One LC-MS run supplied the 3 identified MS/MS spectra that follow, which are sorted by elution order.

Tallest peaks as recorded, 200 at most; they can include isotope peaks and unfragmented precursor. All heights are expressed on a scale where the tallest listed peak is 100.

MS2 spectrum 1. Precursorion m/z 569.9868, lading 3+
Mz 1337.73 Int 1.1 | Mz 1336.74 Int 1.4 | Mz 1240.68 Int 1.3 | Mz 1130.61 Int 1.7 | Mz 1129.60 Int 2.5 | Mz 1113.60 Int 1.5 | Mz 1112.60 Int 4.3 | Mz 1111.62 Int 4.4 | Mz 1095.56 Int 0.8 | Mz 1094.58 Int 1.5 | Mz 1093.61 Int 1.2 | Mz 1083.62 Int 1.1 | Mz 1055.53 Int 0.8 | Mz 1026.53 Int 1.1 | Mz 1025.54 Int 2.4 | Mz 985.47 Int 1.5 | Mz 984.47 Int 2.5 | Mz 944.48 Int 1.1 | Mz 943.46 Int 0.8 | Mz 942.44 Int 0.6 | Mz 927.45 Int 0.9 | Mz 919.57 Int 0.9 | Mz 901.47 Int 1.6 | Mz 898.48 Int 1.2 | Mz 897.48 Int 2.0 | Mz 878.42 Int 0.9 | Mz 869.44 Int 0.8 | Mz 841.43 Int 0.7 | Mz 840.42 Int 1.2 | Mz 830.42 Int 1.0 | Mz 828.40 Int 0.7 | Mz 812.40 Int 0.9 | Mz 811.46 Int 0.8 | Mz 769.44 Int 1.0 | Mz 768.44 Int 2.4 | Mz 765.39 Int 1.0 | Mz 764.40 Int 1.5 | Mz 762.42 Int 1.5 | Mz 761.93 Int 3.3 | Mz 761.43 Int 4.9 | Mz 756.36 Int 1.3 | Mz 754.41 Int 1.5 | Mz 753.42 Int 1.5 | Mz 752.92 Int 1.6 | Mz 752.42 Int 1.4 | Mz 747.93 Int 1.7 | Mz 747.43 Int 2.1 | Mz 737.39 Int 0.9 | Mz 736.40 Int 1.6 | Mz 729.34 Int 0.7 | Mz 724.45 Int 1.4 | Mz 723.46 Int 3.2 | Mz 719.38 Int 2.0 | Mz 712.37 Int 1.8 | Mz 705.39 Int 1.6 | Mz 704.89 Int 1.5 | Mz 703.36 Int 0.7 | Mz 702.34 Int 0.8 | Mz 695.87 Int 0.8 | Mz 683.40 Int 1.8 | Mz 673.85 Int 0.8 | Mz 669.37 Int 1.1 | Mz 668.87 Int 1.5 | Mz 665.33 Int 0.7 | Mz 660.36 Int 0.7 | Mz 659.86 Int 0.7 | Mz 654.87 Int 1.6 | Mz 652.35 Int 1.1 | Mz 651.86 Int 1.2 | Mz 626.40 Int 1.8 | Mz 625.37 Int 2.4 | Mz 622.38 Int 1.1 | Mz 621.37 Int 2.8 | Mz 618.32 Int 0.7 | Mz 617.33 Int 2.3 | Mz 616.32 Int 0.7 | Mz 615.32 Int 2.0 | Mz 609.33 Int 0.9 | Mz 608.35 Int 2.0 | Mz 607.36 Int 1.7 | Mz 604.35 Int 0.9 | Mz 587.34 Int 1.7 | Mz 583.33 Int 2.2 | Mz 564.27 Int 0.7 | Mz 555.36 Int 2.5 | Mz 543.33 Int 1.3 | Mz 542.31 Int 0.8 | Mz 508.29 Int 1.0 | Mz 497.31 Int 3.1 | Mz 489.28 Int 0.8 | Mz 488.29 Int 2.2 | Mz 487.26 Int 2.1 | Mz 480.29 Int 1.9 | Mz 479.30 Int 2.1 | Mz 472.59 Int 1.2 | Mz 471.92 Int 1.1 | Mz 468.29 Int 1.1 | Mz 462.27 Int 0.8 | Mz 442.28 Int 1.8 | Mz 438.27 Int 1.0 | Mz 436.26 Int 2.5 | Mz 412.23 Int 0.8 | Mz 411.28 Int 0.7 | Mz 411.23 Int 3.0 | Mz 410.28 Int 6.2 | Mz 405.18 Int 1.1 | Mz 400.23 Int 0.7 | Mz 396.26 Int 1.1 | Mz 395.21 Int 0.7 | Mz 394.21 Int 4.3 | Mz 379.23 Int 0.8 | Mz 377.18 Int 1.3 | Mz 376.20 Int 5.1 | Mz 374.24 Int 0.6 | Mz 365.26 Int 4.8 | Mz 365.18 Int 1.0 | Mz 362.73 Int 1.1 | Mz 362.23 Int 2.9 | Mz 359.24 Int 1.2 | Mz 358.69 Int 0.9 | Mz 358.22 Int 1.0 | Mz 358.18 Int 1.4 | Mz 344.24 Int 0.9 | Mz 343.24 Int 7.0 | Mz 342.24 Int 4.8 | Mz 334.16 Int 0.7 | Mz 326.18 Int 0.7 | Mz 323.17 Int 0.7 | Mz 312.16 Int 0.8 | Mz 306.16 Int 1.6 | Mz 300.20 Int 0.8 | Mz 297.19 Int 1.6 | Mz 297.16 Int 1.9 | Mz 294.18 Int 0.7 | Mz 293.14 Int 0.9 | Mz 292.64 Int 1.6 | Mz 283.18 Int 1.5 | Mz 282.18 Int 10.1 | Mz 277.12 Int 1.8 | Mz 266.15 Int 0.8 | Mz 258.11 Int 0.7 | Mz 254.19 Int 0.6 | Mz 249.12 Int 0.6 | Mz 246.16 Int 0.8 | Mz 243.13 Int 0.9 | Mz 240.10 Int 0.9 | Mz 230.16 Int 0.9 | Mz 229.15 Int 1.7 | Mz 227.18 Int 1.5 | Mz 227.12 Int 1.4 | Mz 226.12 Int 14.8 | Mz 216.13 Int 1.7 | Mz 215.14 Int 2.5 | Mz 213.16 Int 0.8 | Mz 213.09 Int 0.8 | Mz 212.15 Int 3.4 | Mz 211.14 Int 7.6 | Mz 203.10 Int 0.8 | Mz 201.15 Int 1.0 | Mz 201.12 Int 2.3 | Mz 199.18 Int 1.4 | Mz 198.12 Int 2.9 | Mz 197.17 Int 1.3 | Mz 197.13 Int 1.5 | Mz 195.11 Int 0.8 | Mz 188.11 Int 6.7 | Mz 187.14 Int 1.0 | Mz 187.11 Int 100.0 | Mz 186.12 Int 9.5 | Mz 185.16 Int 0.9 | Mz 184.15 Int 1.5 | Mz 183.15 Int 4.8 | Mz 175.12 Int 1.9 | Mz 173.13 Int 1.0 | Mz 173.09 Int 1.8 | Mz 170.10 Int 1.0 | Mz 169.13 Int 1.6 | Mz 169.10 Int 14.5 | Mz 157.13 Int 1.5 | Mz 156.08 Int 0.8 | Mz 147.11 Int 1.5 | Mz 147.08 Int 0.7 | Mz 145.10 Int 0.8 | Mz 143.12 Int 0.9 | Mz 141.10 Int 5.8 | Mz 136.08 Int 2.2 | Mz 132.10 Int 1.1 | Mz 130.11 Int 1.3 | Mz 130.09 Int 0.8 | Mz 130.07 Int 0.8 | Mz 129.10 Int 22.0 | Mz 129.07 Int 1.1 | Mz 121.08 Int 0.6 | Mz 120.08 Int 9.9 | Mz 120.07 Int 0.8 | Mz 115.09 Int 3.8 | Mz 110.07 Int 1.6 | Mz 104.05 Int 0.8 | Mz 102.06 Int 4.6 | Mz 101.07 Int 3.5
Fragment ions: 187.11 y_2 +PA; 300.20 y_3 +L; 468.29 y_5 +PA; 683.40 y_7 +SK; 811.46 y_8 +Q; 186.12 b_2 +GK; 411.23 b_4 +PQ; 508.29 b_5 +P; 621.37 b_6 +L; 768.44 b_7 +F; 897.48 b_8 +E; 1025.54 b_9 +Q; 1240.68 b_11 +SK; 704.89 b_13^2 +PA; 761.43 b_14^2 +L; 282.18 y_3-H2O; 169.10 b_2-NH3; 266.15 b_3-NH3; 394.21 b_4-NH3; 604.35 b_6-NH3; 1094.58 b_10-H2O; 1095.56 b_10-NH3; 660.36 b_12-H2O^2; 695.87 b_13-H2O^2; 752.42 b_14-H2O^2; 752.92 b_14-NH3^2; 183.15 int PL-CO; 198.12 int PQ-CO; 211.14 int PL; 216.13 int SK; 226.12 int PQ; 240.10 int EQ-H2O; 249.12 int FE-CO; 258.11 int EQ; 277.12 int FE; 297.19 int KPA; 323.17 int PQP; 379.23 int PALP; 405.18 int FEQ; 410.28 int KPAL; 436.26 int PQPL; 487.26 int PLFE; 583.33 int PQPLF; 615.32 int PLFEQ; 702.34 int PLFEQS; 712.37 int PQPLFE; 101.07 Q immonium; 102.06 E immonium; 120.08 F immonium; 121.08 F immonium M+1; 170.10 b_2-NH3 M+1; 184.15 int PL-CO M+1; 188.11 y_2 M+1; 227.12 int PQ M+1; 283.18 y_3-H2O M+1; 395.21 b_4-NH3 M+1; 411.28 int KPAL M+1; 412.23 b_4 M+1; 616.32 int PLFEQ M+1; 622.38 b_6 M+1; 705.39 b_13^2 M+1; 753.42 b_14-NH3^2 M+1; 761.93 b_14^2 M+1; 769.44 b_7 M+1; 898.48 b_8 M+1
What it could be:
  GKPQPLFEQSKPALPA - 99%
Molecular formula: C79H126N20O22; Theoretical neutral mass: 1706.9356 Da; Bonds covered: 10 of 15; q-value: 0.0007

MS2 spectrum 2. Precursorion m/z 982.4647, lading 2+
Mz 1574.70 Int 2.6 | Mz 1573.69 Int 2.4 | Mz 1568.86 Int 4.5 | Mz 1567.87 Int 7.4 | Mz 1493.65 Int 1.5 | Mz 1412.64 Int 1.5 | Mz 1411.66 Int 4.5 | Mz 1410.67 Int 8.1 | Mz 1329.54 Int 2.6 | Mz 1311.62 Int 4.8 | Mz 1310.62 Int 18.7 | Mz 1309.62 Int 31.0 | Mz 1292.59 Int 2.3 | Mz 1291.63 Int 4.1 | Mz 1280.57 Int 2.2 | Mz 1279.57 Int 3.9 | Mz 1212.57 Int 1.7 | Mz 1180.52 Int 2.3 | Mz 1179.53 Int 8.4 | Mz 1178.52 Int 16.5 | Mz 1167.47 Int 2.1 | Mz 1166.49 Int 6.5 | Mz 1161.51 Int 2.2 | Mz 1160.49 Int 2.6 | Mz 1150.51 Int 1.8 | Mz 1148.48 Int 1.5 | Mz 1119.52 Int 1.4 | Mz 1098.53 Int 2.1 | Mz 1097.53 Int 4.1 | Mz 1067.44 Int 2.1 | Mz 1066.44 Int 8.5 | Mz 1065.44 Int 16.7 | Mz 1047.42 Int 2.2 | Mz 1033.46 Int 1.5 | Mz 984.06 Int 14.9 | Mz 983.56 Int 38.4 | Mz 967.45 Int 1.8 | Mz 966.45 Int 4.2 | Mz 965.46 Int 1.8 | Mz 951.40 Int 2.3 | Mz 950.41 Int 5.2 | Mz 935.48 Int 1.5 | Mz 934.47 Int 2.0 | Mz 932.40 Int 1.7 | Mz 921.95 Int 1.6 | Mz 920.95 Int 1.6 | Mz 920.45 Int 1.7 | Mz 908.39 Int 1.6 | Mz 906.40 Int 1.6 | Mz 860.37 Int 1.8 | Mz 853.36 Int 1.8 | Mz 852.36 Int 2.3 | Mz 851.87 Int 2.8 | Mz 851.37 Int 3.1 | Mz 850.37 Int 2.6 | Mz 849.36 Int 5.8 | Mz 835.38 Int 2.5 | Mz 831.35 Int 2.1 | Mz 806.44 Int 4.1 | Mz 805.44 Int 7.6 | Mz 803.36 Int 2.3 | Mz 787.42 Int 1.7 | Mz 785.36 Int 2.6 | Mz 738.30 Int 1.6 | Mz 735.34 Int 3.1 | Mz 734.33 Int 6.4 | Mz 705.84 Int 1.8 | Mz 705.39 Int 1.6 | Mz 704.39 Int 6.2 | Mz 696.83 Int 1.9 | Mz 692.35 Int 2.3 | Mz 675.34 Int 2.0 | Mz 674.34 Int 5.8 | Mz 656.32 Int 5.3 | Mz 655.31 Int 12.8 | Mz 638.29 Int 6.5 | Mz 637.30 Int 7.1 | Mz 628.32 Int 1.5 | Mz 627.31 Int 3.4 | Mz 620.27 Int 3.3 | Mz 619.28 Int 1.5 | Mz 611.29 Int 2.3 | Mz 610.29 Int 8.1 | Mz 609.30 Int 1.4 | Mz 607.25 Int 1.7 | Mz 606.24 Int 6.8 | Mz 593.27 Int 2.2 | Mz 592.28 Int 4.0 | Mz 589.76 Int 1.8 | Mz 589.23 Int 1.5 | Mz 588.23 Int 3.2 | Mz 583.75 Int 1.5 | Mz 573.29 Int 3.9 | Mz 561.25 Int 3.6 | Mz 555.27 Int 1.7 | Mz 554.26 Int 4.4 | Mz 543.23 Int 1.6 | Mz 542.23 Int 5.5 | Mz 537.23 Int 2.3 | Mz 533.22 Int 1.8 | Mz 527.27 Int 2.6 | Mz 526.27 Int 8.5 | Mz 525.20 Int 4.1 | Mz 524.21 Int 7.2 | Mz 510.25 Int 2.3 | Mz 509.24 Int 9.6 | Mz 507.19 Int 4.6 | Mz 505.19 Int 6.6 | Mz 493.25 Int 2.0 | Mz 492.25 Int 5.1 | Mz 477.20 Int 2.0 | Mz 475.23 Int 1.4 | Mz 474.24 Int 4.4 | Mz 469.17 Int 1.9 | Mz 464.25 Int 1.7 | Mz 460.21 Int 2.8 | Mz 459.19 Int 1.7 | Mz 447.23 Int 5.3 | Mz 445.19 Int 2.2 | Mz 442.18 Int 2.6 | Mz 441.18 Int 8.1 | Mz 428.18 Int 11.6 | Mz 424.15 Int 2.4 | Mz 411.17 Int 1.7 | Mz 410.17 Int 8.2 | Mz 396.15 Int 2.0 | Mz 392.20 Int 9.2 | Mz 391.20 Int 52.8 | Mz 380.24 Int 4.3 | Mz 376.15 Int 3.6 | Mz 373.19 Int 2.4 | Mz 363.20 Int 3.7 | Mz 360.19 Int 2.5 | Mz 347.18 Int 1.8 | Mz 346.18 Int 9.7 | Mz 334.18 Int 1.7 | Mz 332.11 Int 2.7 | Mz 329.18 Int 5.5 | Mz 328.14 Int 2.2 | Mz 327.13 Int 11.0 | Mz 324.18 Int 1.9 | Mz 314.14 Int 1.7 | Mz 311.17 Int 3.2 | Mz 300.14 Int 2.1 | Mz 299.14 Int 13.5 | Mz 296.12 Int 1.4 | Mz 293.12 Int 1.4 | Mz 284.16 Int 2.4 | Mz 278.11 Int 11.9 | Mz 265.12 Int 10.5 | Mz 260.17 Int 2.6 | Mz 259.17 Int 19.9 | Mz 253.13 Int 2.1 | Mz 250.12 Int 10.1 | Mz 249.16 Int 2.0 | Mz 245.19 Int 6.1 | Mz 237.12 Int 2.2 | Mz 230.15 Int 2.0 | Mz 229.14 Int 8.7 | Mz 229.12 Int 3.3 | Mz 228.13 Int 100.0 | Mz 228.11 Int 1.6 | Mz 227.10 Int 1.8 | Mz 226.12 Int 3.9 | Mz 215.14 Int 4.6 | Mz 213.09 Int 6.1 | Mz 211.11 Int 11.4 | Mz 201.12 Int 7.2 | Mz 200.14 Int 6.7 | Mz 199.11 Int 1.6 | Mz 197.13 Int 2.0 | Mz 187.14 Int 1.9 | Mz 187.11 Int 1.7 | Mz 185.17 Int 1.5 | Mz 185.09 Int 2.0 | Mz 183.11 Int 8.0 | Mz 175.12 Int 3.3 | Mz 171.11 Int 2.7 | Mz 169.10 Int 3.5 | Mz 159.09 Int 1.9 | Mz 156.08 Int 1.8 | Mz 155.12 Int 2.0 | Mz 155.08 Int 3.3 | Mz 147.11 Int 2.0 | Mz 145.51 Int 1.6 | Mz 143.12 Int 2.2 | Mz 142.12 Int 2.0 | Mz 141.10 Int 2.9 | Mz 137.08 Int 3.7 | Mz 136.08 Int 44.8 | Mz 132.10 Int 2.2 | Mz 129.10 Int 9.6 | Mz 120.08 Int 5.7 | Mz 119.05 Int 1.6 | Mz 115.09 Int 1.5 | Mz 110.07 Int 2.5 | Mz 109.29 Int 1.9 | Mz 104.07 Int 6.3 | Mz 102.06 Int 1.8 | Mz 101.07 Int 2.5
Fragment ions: 132.10 y_1 +L; 245.19 y_2 +I; 704.39 y_6; 805.44 y_7 +T; 934.47 y_8 +E; 1097.53 y_9 +Y; 1212.57 y_10 +D; 1309.62 y_11 +P; 1410.67 y_12 +T; 705.84 y_12^2; 228.13 b_2 +LN; 391.20 b_3 +Y; 554.26 b_4 +Y; 655.31 b_5 +T; 860.37 b_14^2; 787.42 y_7-H2O; 1292.59 y_11-NH3; 696.83 y_12-H2O^2; 211.11 b_2-NH3; 373.19 b_3-H2O; 537.23 b_4-NH3; 637.30 b_5-H2O; 638.29 b_5-NH3; 851.37 b_14-H2O^2; 200.14 a_2; 363.20 a_3; 526.27 a_4; 627.31 a_5; 171.11 int TP-CO; 185.09 int PD-CO; 199.11 int TP; 201.12 int DI-CO; 213.09 int PD; 229.12 int DI; 230.15 int TK; 237.12 int YT-CO; 250.12 int NY-CO; 265.12 int YT; 278.11 int NY; 293.12 int YE; 296.12 int TPD-H2O; 299.14 int YY-CO; 314.14 int TPD; 327.13 int YY; 332.11 int DTD; 376.15 int PDY; 410.17 int YYT-H2O; 428.18 int YYT; 441.18 int NYY; 445.19 int DTDI; 460.21 int KDTD; 477.20 int YTPD; 505.19 int PDYE; 542.23 int NYYT; 606.24 int PDYET; 734.33 int PDYETK; 102.06 E immonium; 136.08 Y immonium; 137.08 Y immonium M+1; 229.14 b_2 M+1; 300.14 int YY-CO M+1; 328.14 int YY M+1; 392.20 b_3 M+1; 411.17 int YYT-H2O M+1; 527.27 a_4 M+1; 543.23 int NYYT M+1; 555.27 b_4 M+1; 607.25 int PDYET M+1; 628.32 a_5 M+1; 656.32 b_5 M+1; 705.39 y_6 M+1; 735.34 int PDYETK M+1; 806.44 y_7 M+1; 851.87 b_14-H2O^2 M+1; 935.48 y_8 M+1; 1098.53 y_9 M+1; 1310.62 y_11 M+1; 1311.62 y_11 M+2; 1411.66 y_12 M+1
What it could be:
  LNYYTPDYETKDTDIL - 99%
Molecular formula: C89H130N18O32; Theoretical neutral mass: 1962.9099 Da; Bonds covered: 11 of 15; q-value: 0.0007

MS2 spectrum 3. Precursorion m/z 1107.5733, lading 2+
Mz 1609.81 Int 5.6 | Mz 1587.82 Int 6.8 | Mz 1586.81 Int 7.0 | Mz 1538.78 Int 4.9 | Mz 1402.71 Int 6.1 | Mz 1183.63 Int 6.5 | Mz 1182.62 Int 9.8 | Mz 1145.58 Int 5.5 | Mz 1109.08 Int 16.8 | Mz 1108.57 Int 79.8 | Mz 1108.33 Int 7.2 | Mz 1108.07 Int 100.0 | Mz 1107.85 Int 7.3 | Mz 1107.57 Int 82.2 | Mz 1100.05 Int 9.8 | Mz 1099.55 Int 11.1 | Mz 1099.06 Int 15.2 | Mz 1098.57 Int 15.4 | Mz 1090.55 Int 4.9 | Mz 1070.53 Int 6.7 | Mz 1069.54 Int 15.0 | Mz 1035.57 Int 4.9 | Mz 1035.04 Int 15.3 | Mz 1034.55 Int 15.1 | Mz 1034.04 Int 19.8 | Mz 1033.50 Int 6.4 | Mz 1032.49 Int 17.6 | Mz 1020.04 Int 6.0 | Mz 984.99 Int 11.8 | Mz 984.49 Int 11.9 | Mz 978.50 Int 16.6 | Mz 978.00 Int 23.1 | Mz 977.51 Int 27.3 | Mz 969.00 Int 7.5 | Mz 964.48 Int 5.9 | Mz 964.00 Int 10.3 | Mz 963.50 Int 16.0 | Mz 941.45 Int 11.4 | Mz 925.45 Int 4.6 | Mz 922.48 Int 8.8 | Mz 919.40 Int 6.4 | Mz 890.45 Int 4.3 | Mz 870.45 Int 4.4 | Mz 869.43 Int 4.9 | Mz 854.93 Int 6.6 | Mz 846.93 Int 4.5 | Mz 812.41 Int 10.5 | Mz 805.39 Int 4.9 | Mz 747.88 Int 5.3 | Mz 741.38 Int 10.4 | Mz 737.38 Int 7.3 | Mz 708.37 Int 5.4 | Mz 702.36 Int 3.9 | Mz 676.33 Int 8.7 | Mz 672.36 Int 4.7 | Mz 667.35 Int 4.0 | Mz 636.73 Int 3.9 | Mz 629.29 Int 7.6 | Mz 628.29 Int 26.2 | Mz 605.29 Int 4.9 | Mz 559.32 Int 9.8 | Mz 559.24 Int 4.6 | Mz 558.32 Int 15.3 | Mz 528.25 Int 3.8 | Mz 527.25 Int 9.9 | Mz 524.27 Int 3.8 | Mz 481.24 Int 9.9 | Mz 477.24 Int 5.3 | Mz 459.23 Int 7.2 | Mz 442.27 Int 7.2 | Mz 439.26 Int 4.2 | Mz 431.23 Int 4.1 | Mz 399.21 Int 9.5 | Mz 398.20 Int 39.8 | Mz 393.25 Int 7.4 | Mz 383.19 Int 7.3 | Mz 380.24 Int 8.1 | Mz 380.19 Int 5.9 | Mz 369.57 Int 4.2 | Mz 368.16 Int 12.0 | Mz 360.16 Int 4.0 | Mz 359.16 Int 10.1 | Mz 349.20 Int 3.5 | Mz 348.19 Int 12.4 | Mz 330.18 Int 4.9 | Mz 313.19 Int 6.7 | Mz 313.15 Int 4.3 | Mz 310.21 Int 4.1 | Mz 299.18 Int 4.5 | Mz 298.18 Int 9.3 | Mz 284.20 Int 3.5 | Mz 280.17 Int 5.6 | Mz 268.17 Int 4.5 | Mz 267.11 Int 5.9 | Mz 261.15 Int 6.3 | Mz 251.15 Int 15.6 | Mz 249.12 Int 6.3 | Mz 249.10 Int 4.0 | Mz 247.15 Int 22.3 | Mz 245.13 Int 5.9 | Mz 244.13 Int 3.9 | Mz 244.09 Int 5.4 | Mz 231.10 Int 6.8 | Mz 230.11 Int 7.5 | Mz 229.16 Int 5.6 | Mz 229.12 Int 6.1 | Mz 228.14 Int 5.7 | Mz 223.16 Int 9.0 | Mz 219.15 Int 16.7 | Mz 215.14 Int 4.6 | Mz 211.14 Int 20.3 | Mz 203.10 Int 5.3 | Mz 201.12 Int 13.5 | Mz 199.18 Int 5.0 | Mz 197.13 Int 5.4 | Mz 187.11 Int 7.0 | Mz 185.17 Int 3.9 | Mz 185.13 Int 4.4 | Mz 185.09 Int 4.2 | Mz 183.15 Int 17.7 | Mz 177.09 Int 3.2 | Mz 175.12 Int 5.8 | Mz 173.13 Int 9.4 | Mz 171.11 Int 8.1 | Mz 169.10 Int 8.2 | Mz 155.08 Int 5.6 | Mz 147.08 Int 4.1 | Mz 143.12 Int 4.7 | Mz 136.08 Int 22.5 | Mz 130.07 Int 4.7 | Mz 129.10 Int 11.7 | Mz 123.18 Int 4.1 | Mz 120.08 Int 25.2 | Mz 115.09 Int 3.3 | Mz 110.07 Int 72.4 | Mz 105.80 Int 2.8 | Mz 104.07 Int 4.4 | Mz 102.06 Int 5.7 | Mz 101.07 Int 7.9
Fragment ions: 261.15 y_2 +IE; 398.20 y_3 +H; 527.25 y_4 +E; 628.29 y_5 +T; 741.38 y_6 +I; 812.41 y_7 +A; 941.45 y_8 +E; 1069.54 y_9 +K; 1182.62 y_10 +L; 1538.78 y_13 +ENL; 1609.81 y_14 +A; 984.49 y_17^2 +TEQ; 247.15 b_2 +VF; 348.19 b_3 +T; 477.24 b_4 +E; 605.29 b_5 +Q; 676.33 b_6 +A; 805.39 b_7 +E; 919.40 b_8 +N; 1032.49 b_9 +L; 1145.58 b_10 +L; 1402.71 b_12 +KE; 737.38 b_13^2 +A; 1586.81 b_14 +I; 977.51 b_17^2 +TEH; 1034.04 b_18^2 +I; 380.19 y_3-H2O; 925.45 y_16-NH3^2; 330.18 b_3-H2O; 459.23 b_4-H2O; 969.00 b_17-NH3^2; 219.15 a_2; 1098.57 prec-H2O^2; 185.13 int AI; 203.10 int TE-CO; 223.16 int HI-CO; 231.10 int TE; 249.12 int FT; 251.15 int HI; 267.11 int EH; 359.16 int TEQ; 368.16 int TEH; 101.07 Q immonium; 102.06 E immonium; 110.07 H immonium; 120.08 F immonium; 360.16 int TEQ M+1; 399.21 y_3 M+1; 528.25 y_4 M+1; 629.29 y_5 M+1; 978.00 b_17^2 M+1; 978.50 b_17^2 M+2; 984.99 y_17^2 M+1; 1033.50 b_9 M+1; 1034.55 b_18^2 M+1; 1183.63 y_10 M+1; 1587.82 b_14 M+1
What it could be:
  VFTEQAENLLKEAITEHIE - 99%
Molecular formula: C98H156N24O34; Theoretical neutral mass: 2213.1216 Da; Bonds covered: 17 of 18; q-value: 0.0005

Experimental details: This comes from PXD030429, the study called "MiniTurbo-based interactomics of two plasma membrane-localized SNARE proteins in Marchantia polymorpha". Biological source: Marchantia polymorpha. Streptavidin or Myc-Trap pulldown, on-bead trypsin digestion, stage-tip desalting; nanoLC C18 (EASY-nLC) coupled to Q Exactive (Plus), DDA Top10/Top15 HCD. Digestion: trypsin. Spectra were acquired by HCD fragmentation; the instrument was Q Exactive.